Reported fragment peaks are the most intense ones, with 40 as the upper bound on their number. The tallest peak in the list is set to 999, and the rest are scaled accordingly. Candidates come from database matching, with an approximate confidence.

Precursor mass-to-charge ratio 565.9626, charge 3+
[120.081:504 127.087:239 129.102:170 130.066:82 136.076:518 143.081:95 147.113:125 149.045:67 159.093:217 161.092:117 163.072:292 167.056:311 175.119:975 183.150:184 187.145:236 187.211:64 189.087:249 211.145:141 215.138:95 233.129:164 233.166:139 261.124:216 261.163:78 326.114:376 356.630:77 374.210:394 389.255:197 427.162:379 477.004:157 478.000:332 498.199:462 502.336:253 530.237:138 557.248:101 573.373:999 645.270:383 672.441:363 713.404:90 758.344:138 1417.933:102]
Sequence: TSTLFADGC(cam)AVALLTR
P(correct): 90%
Other candidates: none
Modified residues: carbamidomethylation on C9
Molecular formula: C73H122N20O24S
Monoisotopic mass: 1694.8662 Da
Intensity explained: 36%
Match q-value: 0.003
Measured neutral mass: 1694.866 Da
Order taken from the database: T1-S2, T3-A10, L14-T15
What each peak is:
- y5, 573.373
- y1, 175.119
- immonium F, 120.081
- y6, 672.441
- y4, 502.336
- b2, 189.087
- y3, 389.255
- a2, 161.092

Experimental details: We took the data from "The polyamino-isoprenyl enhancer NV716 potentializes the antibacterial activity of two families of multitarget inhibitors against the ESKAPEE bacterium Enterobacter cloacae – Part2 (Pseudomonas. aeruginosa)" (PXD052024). The sample was taken from Pseudomonas aeruginosa BWHPSA046. The digesting enzyme was trypsin. Instrument | Q Exactive Plus. Multiply charged fragments may be listed at their singly charged m/z, since the data were charge-deconvoluted.